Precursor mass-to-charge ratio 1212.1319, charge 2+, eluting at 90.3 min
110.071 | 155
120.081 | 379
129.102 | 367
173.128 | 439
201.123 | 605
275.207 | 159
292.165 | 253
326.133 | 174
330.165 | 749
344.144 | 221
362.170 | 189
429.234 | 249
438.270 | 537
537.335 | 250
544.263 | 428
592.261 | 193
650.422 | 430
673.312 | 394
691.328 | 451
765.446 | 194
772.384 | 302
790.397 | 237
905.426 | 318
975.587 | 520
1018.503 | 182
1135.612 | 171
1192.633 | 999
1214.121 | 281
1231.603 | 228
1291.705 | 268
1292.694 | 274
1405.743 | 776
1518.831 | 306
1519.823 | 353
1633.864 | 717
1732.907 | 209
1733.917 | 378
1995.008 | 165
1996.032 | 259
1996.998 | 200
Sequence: TVEVDFVDINVGC[Carbamidomethyl]PIDLVYKK
Estimated confidence: secure
Elemental formula: C110H175N25O34S
Theoretical neutral mass: 2422.2454 Da
Precursor mass error: +1.6 ppm
Explained intensity: 90%
Cleavages seen: 17 of 20
Protein: tRNA-dihydrouridine(47) synthase [NAD(P)(+)]-like (DUS3L, Q96G46)
Observed mass: 2422.249 Da
Stretches of unproven order: T1-V2, P14-I15
Annotation:
110.071 | 155 ?
120.081 | 379 immonium F
129.102 | 367 y1-H2O
173.128 | 439 a2
201.123 | 605 b2
275.207 | 159 y2
292.165 | 253 int(YK)
326.133 | 174 int(EVD-H2O)
330.165 | 749 b3
344.144 | 221 int(EVD)
362.170 | 189 int(VDF)
429.234 | 249 b4
438.270 | 537 y3
537.335 | 250 y4
544.263 | 428 b5
592.261 | 193 ?
650.422 | 430 y5
673.312 | 394 b6-H2O
691.328 | 451 b6
765.446 | 194 y6
772.384 | 302 b7-H2O
790.397 | 237 b7
905.426 | 318 b8
975.587 | 520 y8
1018.503 | 182 b9
1135.612 | 171 y9
1192.633 | 999 y10
1214.121 | 281 ?
1231.603 | 228 b11
1291.705 | 268 y11
1292.694 | 274 ?
1405.743 | 776 y12
1518.831 | 306 y13
1519.823 | 353 y13 M+1
1633.864 | 717 y14
1732.907 | 209 y15
1733.917 | 378 y15 M+1
1995.008 | 165 y17
1996.032 | 259 ?
1996.998 | 200 ?

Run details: The sample was sourced from Homo sapiens. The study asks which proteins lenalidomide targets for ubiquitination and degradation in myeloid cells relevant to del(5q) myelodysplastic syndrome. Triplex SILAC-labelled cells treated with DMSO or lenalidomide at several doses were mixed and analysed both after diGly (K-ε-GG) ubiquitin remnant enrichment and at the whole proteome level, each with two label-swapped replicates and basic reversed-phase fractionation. The sample was digested using trypsin. The data were collected using HCD fragmentation.